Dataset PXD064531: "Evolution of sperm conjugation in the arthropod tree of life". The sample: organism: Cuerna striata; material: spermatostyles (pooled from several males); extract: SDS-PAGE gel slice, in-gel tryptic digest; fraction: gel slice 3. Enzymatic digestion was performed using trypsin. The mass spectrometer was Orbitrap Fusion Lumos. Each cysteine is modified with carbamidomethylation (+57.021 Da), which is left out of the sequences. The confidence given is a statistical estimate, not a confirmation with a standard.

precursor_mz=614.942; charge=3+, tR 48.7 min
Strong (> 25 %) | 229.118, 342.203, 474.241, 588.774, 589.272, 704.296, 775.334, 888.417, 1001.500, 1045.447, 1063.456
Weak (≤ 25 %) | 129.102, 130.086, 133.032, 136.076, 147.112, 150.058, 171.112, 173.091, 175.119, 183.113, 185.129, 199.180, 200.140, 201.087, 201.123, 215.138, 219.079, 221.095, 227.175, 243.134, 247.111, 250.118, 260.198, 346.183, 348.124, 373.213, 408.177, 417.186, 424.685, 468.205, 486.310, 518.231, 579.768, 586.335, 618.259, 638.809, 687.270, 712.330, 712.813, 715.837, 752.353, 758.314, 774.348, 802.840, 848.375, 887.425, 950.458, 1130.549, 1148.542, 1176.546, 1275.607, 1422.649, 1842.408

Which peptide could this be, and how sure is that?
TEHTQNHSQIVM[Oxidation]AEAM
Probability: 0.99

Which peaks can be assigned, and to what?
mz,ion
150.058,y1
221.095,y2
848.375,b7
424.685,b7²⁺
468.205,b8²⁺
1063.456,b9
1176.546,b10
588.774,b10²⁺
1275.607,b11
1422.649,b12
1045.447,b9-H2O
579.768,b10-H2O²⁺
1148.542,a10
348.124,int. M[Oxidation]AE

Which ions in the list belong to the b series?
b7, b8, b9, b10, b11 and b12.

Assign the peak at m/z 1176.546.
m/z 1176.546, ion b10, the first 10 residues (TEHTQNHSQI), charge 1+.